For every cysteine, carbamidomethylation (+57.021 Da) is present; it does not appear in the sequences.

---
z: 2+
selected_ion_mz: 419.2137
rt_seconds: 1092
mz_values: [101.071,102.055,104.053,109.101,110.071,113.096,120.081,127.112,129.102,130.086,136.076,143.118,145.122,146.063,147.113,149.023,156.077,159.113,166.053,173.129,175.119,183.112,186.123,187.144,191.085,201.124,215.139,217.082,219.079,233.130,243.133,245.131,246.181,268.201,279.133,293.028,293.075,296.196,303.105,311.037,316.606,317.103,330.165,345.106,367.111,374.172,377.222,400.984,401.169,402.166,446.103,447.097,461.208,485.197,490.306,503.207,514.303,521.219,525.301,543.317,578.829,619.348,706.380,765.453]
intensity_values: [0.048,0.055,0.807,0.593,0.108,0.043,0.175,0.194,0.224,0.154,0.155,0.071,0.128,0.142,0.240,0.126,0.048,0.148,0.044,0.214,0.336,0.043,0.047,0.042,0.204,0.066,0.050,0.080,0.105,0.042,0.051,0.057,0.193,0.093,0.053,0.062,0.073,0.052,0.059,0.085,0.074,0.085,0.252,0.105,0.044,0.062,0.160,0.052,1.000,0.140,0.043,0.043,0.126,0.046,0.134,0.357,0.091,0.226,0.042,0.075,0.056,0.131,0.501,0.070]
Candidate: MSEIMVK - near certain, 99%
Molecular formula: C35H64N8O11S2
Theoretical neutral mass: 836.4136 Da
Error: -0.9 ppm
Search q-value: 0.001
Order not shown by the fragments: none
Assigned peaks: 147.113 [y1], 246.181 [y2], 377.222 [y3], 490.306 [y4], 619.348 [y5], 706.380 [y6], 219.079 [b2], 461.208 [b4], 129.102 [y1-H2O], 130.086 [y1-NH3], 191.085 [a2], 330.165 [internal-SEI], 374.172 [internal-EIM], 102.055 [immonium E], 104.053 [immonium M]

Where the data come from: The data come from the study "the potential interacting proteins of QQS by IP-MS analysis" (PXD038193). This sample is of Arabidopsis thaliana origin. Recorded for this sample: material: anthers; time: flower stage 12-15; genotype: wild type; extract: anti-GFP immunoprecipitation. Cleaved with trypsin. Setup: LTQ, HCD.